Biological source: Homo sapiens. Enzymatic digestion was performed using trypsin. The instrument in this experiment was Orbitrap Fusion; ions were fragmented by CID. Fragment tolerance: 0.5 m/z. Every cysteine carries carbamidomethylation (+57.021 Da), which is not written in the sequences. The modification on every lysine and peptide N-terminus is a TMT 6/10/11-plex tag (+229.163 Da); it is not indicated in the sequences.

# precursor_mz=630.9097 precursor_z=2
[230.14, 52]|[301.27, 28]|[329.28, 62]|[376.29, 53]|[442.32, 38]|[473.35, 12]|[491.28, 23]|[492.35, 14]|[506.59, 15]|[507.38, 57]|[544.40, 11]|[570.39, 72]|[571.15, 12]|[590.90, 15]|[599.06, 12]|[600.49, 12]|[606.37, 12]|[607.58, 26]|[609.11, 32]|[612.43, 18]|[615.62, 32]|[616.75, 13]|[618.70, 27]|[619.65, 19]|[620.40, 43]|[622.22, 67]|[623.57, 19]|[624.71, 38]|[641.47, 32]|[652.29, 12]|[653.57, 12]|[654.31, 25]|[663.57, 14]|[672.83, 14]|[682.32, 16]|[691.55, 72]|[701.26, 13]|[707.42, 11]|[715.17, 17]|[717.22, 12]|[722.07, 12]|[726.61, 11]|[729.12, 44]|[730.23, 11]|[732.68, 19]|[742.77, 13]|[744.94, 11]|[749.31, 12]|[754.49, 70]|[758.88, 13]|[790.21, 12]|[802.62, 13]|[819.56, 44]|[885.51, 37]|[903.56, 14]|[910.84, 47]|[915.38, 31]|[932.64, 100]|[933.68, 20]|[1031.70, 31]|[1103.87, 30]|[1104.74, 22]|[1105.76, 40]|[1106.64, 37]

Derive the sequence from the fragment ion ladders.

The neutral mass calculated from the precursor m/z 630.9097 and charge 2+ is 1259.805 Da.

Reading from the C-terminal end, the y series starts at water plus a proton (19.018):
y1 376.29: +357.27 = K(+229.16)
y2 507.38: +131.09 = M
y3 620.40: +113.02 = L/I
y4 691.55: +71.15 = A
y5 819.56: +128.01 = Q
y6 932.64: +113.08 = L/I
How far from the last y ion to MH+? 328.17 = V with the terminal +229.16

Here is the b series, read from the N-terminus and starting from a proton (1.007):
b1 329.28: +328.27 = V with the terminal +229.16
b2 442.32: +113.04 = L/I
b3 570.39: +128.07 = Q
b4 641.47: +71.08 = A
b5 754.49: +113.02 = L/I
b6 885.51: +131.02 = M
Last b ion to MH+ minus water: 357.29 = K(+229.16)

Assigned peptide VLQALMK, theoretical mass 1259.804 Da. Telling L from I takes more than these masses.

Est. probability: 0.99
Annotation: 301.27 = a1; 329.28 = b1; 376.29 = y1; 442.32 = b2; 507.38 = y2; 570.39 = b3; 620.40 = y3; 622.22 = parent-H2O²⁺; 641.47 = b4; 691.55 = y4; 754.49 = b5; 819.56 = y5; 885.51 = b6; 932.64 = y6; 933.68 = y6 isotope